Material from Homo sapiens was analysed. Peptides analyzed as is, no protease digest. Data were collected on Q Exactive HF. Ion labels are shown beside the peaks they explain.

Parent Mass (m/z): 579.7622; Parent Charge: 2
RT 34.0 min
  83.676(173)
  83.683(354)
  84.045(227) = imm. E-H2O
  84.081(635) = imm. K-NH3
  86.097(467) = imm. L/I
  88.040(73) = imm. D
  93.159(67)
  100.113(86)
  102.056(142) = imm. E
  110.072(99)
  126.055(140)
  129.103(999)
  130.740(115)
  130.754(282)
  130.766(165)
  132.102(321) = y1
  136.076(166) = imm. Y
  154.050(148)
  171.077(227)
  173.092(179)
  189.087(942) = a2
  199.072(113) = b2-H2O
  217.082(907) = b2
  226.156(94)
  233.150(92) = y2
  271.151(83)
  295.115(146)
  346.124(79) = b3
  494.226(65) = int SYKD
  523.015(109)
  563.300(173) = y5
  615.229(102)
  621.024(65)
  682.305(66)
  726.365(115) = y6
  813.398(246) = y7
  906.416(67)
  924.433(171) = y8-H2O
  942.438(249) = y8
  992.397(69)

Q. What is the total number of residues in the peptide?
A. A total of 10 residues.

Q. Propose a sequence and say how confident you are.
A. SEESYKDSTL
Estimated confidence: 99%

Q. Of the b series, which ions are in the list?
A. b2 and b3.

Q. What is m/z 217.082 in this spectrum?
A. m/z: 217.082 | Ion: b2 | Description: the first 2 residues (SE), charge 1+

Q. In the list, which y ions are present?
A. y1, y2, y5, y6, y7 and y8.

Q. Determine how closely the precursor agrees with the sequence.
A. The calculated m/z comes out at 579.7617, for an error of +0.9 ppm.